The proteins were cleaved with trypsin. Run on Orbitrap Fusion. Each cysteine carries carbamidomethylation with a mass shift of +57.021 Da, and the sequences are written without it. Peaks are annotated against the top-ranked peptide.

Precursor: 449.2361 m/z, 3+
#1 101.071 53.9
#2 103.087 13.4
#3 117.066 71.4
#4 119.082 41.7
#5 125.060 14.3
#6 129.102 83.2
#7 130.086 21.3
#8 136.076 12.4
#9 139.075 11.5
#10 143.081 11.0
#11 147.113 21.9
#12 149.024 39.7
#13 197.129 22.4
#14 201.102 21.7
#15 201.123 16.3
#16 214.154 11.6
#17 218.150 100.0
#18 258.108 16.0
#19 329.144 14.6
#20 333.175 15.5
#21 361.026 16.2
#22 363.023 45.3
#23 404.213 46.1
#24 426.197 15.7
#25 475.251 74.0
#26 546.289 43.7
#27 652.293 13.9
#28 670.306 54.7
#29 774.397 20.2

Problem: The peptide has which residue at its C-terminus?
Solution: K, lysine.

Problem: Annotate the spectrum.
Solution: 218.15 is y2, 129.10 is y1-18, 475.25 is y5, 670.31 is b6-17, 101.07 is a1, 404.21 is y4, 546.29 is y6, 147.11 is y1, 130.09 is y1-17, 774.40 is y8, 201.12 is y2-17, 258.11 is internal-AAD, 426.20 is b4-18, 333.18 is y3, 329.14 is internal-AAAD, 214.15 is a2, 143.08 is internal-AA

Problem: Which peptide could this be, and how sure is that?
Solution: QLSDKDLAAADAK [almost certain, 99%]

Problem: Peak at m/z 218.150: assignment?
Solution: The identity of the m/z 218.150 peak is y2: the last 2 residues (AK), charge 1+.

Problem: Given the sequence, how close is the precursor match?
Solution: -1.5 ppm, based on a calculated m/z of 449.2368.